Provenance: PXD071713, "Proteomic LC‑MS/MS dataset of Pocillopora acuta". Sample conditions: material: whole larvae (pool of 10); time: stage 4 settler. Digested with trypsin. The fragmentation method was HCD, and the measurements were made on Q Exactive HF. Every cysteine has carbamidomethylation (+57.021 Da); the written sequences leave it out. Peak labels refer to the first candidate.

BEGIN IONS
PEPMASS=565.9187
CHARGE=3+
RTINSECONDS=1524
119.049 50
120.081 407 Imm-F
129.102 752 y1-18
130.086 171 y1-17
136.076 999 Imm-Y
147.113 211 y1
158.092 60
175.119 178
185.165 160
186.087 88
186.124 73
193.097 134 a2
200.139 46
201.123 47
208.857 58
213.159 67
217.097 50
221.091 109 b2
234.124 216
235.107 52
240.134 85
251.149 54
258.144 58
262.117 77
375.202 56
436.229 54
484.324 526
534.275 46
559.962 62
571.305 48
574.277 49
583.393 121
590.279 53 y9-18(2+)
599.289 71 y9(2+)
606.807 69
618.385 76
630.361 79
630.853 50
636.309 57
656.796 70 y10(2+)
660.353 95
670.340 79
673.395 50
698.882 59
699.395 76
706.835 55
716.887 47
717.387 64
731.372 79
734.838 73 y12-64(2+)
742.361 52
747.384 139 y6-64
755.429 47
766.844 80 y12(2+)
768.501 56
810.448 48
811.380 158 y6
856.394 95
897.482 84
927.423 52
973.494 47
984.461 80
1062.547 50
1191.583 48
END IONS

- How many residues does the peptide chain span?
  The peptide has 13 residues.

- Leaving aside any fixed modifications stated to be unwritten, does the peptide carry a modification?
  Yes - oxidation on M12.

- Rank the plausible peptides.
  YGYDEEKPCIFM[Oxidation]K, 99%
Likely also present: NALHYAADAGKVPIVR (3+, m/z 565.65): 175.12 is y1 | 186.09 is b2 | 436.23 is b4 | 484.32 is y4 | 583.39 is y5 | 856.39 is b8